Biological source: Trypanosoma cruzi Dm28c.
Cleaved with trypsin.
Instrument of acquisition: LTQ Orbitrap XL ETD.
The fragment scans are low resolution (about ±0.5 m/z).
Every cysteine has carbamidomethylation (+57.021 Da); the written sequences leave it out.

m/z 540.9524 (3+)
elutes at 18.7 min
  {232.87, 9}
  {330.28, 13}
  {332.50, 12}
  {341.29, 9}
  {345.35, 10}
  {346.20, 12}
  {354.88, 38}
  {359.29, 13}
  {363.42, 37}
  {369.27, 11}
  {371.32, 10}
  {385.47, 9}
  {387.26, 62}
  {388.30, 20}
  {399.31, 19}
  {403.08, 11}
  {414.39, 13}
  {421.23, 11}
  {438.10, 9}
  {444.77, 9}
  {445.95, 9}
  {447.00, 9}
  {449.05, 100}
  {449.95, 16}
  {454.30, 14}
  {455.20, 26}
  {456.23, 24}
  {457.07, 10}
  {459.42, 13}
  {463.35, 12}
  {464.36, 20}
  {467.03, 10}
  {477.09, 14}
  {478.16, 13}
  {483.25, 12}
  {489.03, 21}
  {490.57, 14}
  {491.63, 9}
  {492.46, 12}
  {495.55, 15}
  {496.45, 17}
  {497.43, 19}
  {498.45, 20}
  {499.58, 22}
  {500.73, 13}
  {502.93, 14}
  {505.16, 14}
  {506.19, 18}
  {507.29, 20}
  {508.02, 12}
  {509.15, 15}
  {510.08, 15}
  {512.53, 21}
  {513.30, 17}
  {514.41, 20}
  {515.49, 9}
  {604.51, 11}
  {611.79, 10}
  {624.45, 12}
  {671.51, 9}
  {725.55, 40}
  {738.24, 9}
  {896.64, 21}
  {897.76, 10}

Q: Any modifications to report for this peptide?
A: Nope.

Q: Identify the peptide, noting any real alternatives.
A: NRQPQTPQEQPVAK
Estimated confidence: 0.98

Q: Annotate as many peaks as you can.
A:
363.42 b6(2+)
371.32 a3
399.31 b3
414.39 y4
449.05 y8(2+)
496.45 b4
499.58 y9(2+)
604.51 b10(2+)
624.45 b5
671.51 y6
725.55 b6
738.24 b13(2+)
896.64 y8
897.76 y8 isotope

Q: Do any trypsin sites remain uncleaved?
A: 1 missed, following R2.

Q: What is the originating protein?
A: La RNA binding protein (TCDM_04685, V5DH11), residues 199 to 212.